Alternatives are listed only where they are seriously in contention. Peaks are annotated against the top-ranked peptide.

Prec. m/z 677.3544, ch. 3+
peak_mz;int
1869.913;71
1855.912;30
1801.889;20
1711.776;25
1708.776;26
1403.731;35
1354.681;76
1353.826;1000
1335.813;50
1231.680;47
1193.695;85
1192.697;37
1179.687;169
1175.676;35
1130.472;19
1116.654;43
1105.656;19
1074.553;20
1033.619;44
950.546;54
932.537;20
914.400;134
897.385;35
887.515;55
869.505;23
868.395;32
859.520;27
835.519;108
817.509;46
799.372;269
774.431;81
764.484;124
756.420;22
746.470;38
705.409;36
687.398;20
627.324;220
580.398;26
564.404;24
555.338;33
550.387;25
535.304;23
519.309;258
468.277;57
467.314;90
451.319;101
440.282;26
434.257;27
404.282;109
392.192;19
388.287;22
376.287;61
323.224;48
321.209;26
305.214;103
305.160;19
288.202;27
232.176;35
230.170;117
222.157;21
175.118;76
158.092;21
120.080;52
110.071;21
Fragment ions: 120.080 is imm F, 158.092 is y1-NH3+, 175.118 is y1+, 305.160 is y2-NH3+, 305.214 is intact tag, 392.192 is y3-NH3+, 440.282 is a1+, 468.277 is b1+, 627.324 is y5+, 799.372 is y7+, 914.400 is y8+, 1116.654 is b4+, 1130.472 is y10+, 1231.680 is b5+, 1403.731 is b7+
Proposed sequence: (+304.21)-YK(+304.21)TDN(+0.98)GDFASFR [99%]
Modifications: a TMTpro tag on the N-terminus, a TMTpro tag on K2 and deamidation on N5
Chemical formula: C79[13C]14H138N18[15N]4O28
Theoretical neutral mass: 2029.0402 Da
Error: +0.6 ppm
Share of listed intensity explained: 24%
Bonds covered: 6 of 11
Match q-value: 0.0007
Stretches of unproven order: T3-D4, G6-D7, F8-F11

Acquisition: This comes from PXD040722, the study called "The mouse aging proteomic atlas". Source species: Mus musculus. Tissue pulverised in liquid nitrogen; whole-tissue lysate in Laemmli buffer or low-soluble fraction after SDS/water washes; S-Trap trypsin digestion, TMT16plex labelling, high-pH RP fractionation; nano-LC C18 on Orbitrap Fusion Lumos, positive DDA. Sample conditions: strain: C57BL/6J; genotype: wild type; mixed in run: ages 6, 15, 24 and 30 months. Proteins were proteolysed with trypsin. Acquired on Orbitrap Fusion Lumos.